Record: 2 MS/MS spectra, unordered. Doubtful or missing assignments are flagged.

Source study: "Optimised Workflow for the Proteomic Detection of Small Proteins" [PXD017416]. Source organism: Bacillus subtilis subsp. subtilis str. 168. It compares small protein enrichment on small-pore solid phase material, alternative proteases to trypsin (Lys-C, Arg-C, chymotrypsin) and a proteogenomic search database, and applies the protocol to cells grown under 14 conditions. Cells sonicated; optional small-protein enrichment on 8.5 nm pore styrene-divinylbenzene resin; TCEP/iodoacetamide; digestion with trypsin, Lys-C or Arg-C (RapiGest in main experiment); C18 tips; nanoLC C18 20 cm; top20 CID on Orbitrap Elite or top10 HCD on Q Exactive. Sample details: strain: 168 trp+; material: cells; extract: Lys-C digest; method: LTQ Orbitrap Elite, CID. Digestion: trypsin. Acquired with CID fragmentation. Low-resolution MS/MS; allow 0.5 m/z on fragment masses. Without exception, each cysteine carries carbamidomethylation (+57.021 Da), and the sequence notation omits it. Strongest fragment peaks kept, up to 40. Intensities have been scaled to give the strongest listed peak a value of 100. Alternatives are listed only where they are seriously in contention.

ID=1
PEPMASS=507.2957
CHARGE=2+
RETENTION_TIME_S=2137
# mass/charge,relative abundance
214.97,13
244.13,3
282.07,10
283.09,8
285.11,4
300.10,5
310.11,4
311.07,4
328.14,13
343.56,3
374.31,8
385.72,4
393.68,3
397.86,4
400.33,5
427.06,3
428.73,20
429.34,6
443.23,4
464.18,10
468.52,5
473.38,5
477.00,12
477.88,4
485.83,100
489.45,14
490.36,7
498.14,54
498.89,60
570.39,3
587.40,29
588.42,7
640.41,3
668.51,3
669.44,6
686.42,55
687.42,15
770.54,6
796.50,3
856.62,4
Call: [Carbamyl]-NGIVNVRAK
Posterior probability: 0.80
Other possibilities: another sequence or form (0.20)
Fragment ions: 374.31 y3 +RAK, 473.38 y4 +V, 587.40 y5 +N, 686.42 y6 +V, 400.33 y7²⁺ +I, 856.62 y8 +G, 428.73 y8²⁺, 214.97 b2 +[Carbamyl]-NG, 328.14 b3 +I, 640.41 b6 +VNV, 796.50 b7 +R, 570.39 y5-NH3, 669.44 y6-NH3, 310.11 b3-H2O, 311.07 b3-NH3, 498.14 precursor-H2O²⁺, 588.42 y5 iso1, 687.42 y6 iso1

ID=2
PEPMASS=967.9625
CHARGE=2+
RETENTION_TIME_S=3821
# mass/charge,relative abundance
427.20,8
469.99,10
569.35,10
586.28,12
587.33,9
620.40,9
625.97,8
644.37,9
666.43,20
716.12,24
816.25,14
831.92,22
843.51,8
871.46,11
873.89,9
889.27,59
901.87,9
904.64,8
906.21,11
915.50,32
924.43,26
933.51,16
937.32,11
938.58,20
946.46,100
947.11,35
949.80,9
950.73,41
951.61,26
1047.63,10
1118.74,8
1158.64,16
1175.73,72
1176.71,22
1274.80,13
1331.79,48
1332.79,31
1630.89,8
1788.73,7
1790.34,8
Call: [Carbamyl]-DNMTVGVGAGQMNRVGSAK
Posterior probability: 0.75
Other possibilities: another sequence or form (0.25)
Fragment ions: 1047.63 y10, 1118.74 y11 +A, 1175.73 y12 +G, 1274.80 y13 +V, 1331.79 y14 +G, 666.43 y14²⁺, 716.12 y15²⁺ +V, 831.92 y17²⁺ +MT, 889.27 y18²⁺ +N, 1630.89 b16, 816.25 b16²⁺, 1788.73 b18 +SA, 1158.64 y12-NH3, 586.28 b5-H2O, 644.37 b6-NH3, 871.46 b9-NH3, 1176.71 y12 iso1, 1332.79 y14 iso1